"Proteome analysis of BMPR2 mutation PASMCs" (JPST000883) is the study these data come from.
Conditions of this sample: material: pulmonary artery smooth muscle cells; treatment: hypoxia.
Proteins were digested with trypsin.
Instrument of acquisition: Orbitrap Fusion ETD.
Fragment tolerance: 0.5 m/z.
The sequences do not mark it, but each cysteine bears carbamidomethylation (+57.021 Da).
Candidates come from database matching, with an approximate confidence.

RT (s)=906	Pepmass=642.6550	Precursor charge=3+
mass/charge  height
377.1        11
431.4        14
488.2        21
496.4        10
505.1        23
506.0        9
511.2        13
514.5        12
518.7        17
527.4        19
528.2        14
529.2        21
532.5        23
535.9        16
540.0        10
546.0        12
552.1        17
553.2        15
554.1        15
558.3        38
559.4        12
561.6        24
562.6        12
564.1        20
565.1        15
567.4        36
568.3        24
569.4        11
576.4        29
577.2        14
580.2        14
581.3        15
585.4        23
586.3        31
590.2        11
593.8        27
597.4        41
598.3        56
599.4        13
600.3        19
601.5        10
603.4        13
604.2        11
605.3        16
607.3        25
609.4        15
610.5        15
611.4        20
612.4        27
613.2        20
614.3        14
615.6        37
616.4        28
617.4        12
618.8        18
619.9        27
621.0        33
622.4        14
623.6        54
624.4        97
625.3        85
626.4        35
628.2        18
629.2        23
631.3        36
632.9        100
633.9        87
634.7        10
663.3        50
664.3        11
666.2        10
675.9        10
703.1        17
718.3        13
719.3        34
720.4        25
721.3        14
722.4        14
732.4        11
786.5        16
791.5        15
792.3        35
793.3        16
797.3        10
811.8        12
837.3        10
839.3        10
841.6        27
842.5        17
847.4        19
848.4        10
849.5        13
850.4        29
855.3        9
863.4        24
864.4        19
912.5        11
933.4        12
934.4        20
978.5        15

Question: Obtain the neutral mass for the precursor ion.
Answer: (m/z − 1.00728) × 3 = 1924.943 Da.

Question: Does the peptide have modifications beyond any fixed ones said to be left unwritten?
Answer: No modification to report.

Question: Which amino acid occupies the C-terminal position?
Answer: R, that is, arginine.

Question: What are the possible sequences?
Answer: LLQEKHDQAAESAQAMR [confident]

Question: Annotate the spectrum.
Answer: 663.3: y6, 558.3: y5-H2O, 792.3: y7, 576.4: y5, 850.4: y15^2, 612.4: b5, 863.4: y8, 505.1: y4, 934.4: y9, 786.5: y14^2, 793.3: y7 isotope, 577.2: y5 isotope, 559.4: y5-H2O isotope, 664.3: y6 isotope, 377.1: y3, 675.9: b12^2, 506.0: y4 isotope